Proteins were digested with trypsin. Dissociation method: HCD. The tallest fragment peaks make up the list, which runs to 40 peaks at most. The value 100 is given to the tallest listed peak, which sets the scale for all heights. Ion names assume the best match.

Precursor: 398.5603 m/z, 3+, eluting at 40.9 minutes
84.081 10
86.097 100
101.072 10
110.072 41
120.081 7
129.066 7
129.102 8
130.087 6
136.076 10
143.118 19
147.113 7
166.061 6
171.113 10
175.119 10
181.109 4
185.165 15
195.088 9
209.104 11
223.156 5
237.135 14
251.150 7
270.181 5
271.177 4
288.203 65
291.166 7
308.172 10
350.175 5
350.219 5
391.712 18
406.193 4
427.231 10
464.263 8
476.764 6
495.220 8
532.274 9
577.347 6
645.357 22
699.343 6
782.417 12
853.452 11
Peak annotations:
175.119 → y1 +R
288.203 → y2 +L
532.274 → y4 +ED
645.357 → y5 +L
782.417 → y6 +H
391.712 → y6++
853.452 → y7 +A
427.231 → y7++
476.764 → y8++ +V
129.066 → b2 +AG
271.177 → y2-NH3
101.072 → a2
143.118 → internal GI-CO
171.113 → internal GI
181.109 → internal AH-CO
209.104 → internal AH
223.156 → internal HL-CO
251.150 → internal HL
270.181 → internal GIV
308.172 → internal VAH
495.220 → internal HLED
86.097 → imm(L/I)
110.072 → imm(H)
Candidate sequences:
1) AGIVAHLEDLR (highly likely)
2) AGVLAHLEDIR (less likely)
Another sequence also explains some of the peaks.
Calculated monoisotopic mass: 1192.6564 Da
Explained intensity: 75%
Backbone bonds with an ion: 8 of 10
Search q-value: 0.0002
Precursor neutral mass: 1192.659 Da
Residues whose order the peaks leave open: A1-G2, E8-D9